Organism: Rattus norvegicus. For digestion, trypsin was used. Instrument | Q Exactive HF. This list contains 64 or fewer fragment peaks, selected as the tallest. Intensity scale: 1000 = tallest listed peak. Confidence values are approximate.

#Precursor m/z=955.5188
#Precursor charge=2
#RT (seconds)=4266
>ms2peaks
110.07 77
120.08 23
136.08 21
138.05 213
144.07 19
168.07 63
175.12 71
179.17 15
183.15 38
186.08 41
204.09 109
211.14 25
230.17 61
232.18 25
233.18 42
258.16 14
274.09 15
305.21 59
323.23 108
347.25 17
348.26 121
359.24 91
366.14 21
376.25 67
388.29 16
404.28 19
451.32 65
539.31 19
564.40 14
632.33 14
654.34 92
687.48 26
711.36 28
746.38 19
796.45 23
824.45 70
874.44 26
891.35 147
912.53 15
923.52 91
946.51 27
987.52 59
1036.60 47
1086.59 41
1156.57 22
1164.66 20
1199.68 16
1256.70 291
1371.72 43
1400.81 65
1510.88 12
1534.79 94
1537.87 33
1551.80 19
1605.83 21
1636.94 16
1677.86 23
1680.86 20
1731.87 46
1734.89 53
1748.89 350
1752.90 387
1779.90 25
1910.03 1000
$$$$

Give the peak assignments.
1910.03 is precursor, 1256.70 is y12, 348.26 is a1, 1534.79 is y14, 654.34 is b3, 923.52 is b6, 359.24 is y3, 175.12 is y1, 824.45 is b5, 376.25 is b1, 305.21 is cleaved tag, 987.52 is y9, 1036.60 is b7, 1371.72 is y13, 1086.59 is y10, 711.36 is b4, 946.51 is precursor-H2O++, 874.44 is y8, 796.45 is a5, 136.08 is imm Y, 1164.66 is b8, 1551.80 is b12, 746.38 is y7, 539.31 is b2, 1199.68 is y11, 632.33 is y6

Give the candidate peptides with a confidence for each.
{"[TMTpro]-AYDGLVIQNASDIAR": "99%"}